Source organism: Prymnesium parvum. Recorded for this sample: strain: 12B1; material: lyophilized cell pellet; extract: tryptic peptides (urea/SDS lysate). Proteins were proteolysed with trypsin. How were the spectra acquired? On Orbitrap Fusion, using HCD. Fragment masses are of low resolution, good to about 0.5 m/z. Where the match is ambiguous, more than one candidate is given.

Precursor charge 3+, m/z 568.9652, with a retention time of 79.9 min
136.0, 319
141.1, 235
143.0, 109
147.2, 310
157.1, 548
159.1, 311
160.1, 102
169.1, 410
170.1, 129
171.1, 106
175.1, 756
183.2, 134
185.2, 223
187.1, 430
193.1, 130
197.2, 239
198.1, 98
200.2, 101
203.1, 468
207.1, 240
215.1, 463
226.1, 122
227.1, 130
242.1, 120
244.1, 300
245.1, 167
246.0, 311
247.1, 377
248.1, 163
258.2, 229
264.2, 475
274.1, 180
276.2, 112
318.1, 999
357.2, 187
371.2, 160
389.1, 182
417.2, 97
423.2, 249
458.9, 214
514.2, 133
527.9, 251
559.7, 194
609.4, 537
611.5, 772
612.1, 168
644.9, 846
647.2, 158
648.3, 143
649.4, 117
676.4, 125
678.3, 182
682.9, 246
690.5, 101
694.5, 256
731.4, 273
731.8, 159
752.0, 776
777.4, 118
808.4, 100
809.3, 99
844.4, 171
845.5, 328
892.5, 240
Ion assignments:
y1+ +R	175.1
y4+ +LLL	514.2
y5+ +P	611.5
y9++	527.9
y10++ +Y	609.4
y11++ +A	644.9
y12++ +V	694.5
y13++ +D	752.0
b2+ +SD	203.1
b3+ +D	318.1
b4+ +V	417.2
y1-H2O+	157.1
b2-H2O+	185.2
Y immonium	136.0
Match: SDDVAYATRDPLLLR (confidence 99%)
Backbone bonds with an ion: 8 of 14
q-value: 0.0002
Protein match: Uroporphyrinogen decarboxylase (AB1Y20_009856, A0AB34K2Q5)
Location: 50-64
Species: Prymnesium parvum
Neutral mass: 1703.874 Da
Order not shown by the fragments: S1-D2, A7-D10